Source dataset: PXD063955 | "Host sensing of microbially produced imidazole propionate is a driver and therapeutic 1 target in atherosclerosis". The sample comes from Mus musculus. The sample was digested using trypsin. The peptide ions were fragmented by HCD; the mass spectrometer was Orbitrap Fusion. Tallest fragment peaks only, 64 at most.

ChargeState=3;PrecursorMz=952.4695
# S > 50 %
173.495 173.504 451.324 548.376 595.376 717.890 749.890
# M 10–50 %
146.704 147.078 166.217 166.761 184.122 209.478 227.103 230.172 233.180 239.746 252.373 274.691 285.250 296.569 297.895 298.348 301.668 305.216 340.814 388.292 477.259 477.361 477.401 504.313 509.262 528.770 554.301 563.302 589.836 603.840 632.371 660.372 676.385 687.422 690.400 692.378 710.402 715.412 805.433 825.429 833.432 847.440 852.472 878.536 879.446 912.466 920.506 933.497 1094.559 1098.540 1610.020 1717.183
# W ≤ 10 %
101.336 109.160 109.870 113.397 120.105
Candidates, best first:
1. (+304.21)-AQQM(+15.99)HTGPVLDVC(+57.02)WSDDGSK(+304.21): 99%
Chemical formula: C109[13C]14H193N29[15N]4O40S2
Monoisotopic mass: 2854.3875 Da
Error: -0.3 ppm
Matched intensity: 31%
Observed mass: 2854.387 Da
Residues whose order the peaks leave open: A1-Q2, M4-T6, G7-L10, V12-C13, G18-S19
Matched peaks: 749.890 = b11^2, 595.376 = y3, 451.324 = y1, 912.466 = y6, 715.412 = b4-CH4SO, 710.402 = y4, 1098.540 = y7, 632.371 = b3, 825.429 = y5, 692.378 = b10^2, 509.262 = b6^2, 305.216 = intact tag, 852.472 = b5-CH4SO, 504.313 = b2, 879.446 = b13^2, 528.770 = b7-H2O^2